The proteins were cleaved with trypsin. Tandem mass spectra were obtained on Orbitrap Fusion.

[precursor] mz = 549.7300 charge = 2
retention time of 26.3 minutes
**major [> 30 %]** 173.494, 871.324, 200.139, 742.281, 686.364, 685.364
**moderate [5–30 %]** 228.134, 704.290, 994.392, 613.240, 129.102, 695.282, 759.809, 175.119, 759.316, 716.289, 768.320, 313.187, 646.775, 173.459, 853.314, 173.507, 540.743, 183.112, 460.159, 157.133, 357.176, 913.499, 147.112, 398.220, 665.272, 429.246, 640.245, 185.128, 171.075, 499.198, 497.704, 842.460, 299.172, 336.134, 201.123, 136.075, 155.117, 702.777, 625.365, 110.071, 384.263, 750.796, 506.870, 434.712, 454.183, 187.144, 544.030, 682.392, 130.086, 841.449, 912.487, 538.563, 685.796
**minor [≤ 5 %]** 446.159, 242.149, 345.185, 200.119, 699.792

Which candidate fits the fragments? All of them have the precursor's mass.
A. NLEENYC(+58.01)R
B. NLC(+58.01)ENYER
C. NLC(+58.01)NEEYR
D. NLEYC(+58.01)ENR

A fits best. Number of matched b and y ions: 8 for A, 3 for B, 3 for C and 5 for D.

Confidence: very high, 99%
Fragment assignments:
Y immonium: 136.075
y1+: 175.119
a2+: 200.139
b2+: 228.134
y2+: 336.134
b3+: 357.176
y3+: 499.198
y4+: 613.240
y5+: 742.281
y6-H2O+: 853.314
y6+: 871.324
Apparently also in the isolation window: LAAGVPNTPTR, charge 2, m/z 548.81; its peaks: b2+ 185.128, b4+ 313.187, y6+ 685.364, y8+ 841.449, y9+ 912.487